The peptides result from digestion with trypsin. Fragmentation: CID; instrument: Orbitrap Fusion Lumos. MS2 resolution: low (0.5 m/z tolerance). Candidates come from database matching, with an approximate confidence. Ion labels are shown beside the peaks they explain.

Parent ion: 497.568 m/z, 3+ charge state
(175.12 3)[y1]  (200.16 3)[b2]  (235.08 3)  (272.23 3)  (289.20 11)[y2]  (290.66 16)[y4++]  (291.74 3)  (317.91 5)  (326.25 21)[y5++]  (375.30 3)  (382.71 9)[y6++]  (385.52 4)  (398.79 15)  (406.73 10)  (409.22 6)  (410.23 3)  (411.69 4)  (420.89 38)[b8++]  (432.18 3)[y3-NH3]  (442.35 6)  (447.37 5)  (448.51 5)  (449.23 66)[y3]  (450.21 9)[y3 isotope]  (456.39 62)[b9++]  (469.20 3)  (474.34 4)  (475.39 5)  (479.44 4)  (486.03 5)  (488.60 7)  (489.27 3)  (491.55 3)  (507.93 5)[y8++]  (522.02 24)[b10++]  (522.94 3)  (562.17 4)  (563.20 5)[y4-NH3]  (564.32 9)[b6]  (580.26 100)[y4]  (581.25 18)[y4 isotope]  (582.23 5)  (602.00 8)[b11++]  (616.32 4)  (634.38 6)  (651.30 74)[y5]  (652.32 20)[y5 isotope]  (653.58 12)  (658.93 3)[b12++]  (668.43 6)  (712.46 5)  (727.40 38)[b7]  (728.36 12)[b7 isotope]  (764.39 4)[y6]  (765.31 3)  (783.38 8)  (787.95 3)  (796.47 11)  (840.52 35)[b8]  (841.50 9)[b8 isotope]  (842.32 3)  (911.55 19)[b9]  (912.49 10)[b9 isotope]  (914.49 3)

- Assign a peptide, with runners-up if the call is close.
  KAYGGSYLAMC(cam)NR, near certain